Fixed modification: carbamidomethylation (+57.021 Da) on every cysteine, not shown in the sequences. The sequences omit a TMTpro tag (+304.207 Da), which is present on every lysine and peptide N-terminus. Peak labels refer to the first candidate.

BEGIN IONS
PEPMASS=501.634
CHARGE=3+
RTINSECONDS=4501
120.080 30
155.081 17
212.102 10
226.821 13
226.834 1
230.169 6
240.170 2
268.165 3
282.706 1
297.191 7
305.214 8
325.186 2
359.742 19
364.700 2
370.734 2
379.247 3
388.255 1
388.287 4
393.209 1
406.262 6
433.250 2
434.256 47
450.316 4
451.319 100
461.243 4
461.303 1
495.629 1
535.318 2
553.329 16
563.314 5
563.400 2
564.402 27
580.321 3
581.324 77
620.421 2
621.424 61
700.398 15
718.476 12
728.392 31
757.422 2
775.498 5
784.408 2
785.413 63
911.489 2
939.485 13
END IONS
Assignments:
| m/z | ion |
|---|---|
| 451.319 | y1 |
| 564.402 | y2 |
| 282.706 | y2²⁺ |
| 621.424 | y3 |
| 718.476 | y4 |
| 359.742 | y4²⁺ |
| 775.498 | y5 |
| 388.255 | y5²⁺ |
| 535.318 | y7²⁺ |
| 434.256 | b1 |
| 581.324 | b2 |
| 728.392 | b3 |
| 785.413 | b4 |
| 939.485 | b6 |
| 563.314 | b2-H2O |
| 406.262 | a1 |
| 553.329 | a2 |
| 700.398 | a3 |
| 757.422 | a4 |
| 911.489 | a6 |
| 495.629 | precursor-H2O³⁺ |
| 155.081 | GP internal |
| 212.102 | GPG internal |
| 268.165 | PGL internal |
| 325.186 | GPGL internal |
| 120.080 | immonium F |
| 305.214 | cleaved tag |
Leading candidate: EFFGPGLK
Certainty: 99%
Modified residues: only the fixed ones
Intensity explained: 90%
Bond coverage: 7 of 7
Source protein: Phenylalanine--tRNA ligase alpha subunit (pheS, Q6MMJ2)
Residues: 235-242
Organism: Bdellovibrio bacteriovorus
Observed mass: 1501.880 Da
Residues the ladder does not order: none

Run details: Biological source: Bdellovibrio bacteriovorus HD100. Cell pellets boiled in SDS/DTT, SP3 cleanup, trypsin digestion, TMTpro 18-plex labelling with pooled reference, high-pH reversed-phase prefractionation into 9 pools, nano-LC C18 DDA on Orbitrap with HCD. Conditions of this sample: strain: HD100 and K-12 MG1655; material: cell pellet; genotype: wild type; medium: Ca/HEPES buffer. For digestion, trypsin was used. Mass spectrometer: Orbitrap Fusion Lumos.